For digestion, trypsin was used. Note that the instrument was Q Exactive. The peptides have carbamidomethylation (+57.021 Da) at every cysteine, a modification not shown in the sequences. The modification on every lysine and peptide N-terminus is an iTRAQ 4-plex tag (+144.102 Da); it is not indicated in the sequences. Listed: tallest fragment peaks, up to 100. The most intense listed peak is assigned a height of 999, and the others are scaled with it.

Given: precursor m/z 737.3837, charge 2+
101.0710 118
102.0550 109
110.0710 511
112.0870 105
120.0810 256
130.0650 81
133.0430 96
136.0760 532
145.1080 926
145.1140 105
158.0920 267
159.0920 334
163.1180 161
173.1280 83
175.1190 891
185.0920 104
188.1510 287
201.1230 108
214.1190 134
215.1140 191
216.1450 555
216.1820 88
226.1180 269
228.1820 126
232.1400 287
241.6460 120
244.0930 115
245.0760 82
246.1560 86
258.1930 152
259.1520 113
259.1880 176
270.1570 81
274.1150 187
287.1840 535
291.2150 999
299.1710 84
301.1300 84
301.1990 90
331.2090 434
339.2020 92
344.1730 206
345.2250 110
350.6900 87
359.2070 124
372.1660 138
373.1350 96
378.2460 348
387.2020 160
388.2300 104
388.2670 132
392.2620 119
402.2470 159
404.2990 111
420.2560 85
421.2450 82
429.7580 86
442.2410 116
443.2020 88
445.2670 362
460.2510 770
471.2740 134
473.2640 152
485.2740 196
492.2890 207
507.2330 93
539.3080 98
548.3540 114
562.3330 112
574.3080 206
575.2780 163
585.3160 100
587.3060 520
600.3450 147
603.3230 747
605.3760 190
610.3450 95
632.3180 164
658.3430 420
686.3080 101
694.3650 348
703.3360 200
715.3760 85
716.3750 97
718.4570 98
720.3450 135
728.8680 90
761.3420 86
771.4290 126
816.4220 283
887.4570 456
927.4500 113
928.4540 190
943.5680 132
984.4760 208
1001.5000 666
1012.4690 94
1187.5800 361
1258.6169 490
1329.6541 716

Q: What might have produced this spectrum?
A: {"AAWNALQDEVGR": 0.99}

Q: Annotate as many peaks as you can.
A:
m/z 101.0710: imm. Q
m/z 102.0550: imm. E
m/z 112.0870: imm. R-NH3
m/z 145.1080: intact tag
m/z 158.0920: y1-NH3+
m/z 159.0920: imm. W
m/z 175.1190: y1+
m/z 188.1510: a1+
m/z 215.1140: y2-NH3+
m/z 216.1450: b1+
m/z 232.1400: y2+
m/z 244.0930: int. QD
m/z 245.0760: int. DE
m/z 259.1880: a2+
m/z 287.1840: b2+
m/z 299.1710: int. NAL
m/z 301.1300: int. WN
m/z 331.2090: y3+
m/z 372.1660: int. AWN
m/z 373.1350: int. QDE
m/z 442.2410: y4-H2O+
m/z 443.2020: int. AWNA
m/z 445.2670: a3+
m/z 460.2510: y4+
m/z 473.2640: b3+
m/z 575.2780: y5+
m/z 587.3060: b4+
m/z 658.3430: b5+
m/z 686.3080: y6-NH3+
m/z 703.3360: y6+
m/z 728.8680: parent-NH3++
m/z 771.4290: b6+
m/z 816.4220: y7+
m/z 887.4570: y8+
m/z 984.4760: y9-NH3+
m/z 1001.5000: y9+
m/z 1187.5800: y10+
m/z 1258.6169: y11+

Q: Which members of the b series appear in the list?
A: b1, b2, b3, b4, b5 and b6.

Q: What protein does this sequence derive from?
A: Optic atrophy 3 protein homolog (Opa3, Q505D7), residues 117 to 128.

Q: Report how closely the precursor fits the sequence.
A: Computed m/z 737.3820, giving +2.4 ppm error.